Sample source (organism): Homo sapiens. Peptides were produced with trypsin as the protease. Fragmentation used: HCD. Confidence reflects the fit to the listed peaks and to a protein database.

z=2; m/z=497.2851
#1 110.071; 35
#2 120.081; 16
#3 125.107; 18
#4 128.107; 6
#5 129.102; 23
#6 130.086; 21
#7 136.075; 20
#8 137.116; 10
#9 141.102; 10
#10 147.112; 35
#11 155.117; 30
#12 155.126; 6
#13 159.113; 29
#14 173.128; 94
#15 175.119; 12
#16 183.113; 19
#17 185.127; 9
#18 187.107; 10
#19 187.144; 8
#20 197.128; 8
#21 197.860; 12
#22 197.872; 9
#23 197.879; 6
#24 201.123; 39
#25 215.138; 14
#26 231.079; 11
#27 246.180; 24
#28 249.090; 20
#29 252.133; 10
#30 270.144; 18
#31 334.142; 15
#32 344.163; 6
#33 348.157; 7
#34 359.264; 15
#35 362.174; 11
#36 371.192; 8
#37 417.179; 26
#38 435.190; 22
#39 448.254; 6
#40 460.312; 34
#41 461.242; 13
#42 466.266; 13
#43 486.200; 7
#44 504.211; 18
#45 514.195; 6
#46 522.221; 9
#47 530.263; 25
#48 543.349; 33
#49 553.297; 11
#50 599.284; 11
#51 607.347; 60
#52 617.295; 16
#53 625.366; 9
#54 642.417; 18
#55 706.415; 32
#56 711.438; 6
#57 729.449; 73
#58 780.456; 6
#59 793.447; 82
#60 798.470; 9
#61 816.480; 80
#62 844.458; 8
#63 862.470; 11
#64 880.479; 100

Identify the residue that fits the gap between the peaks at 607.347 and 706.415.
The spacing of 99.068 matches valine (V), whose residue mass is 99.068.

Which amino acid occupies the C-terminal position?
K, lysine.

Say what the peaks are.
147.112  y1
246.180  y2
359.264  y3
460.312  y4
607.347  y5
706.415  y6
793.447  y7
880.479  y8
201.123  b2
129.102  y1-H2O
130.086  y1-NH3
543.349  y5-CH4SO
642.417  y6-CH4SO
729.449  y7-CH4SO
816.480  y8-CH4SO
862.470  y8-H2O
183.113  b2-H2O
270.144  b3-H2O
617.295  b6-H2O
173.128  a2
159.113  internal SV-CO
187.107  internal SV
187.144  internal TI-CO
197.128  internal TI-H2O
215.138  internal TI
231.079  internal M[+15.9949]T-H2O
249.090  internal M[+15.9949]T
334.142  internal SVM[+15.9949]
344.163  internal M[+15.9949]TI-H2O
348.157  internal VM[+15.9949]T
362.174  internal M[+15.9949]TI
435.190  internal SVM[+15.9949]T
461.242  internal VM[+15.9949]TI

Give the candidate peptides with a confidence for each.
{"LSSVM[+15.9949]TIVK": "99%"}

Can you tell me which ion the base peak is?
The peak at m/z 880.479 is the ion y8, which here means the last 8 residues (SSVMTIVK), charge 1+.

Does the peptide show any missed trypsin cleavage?
It has none.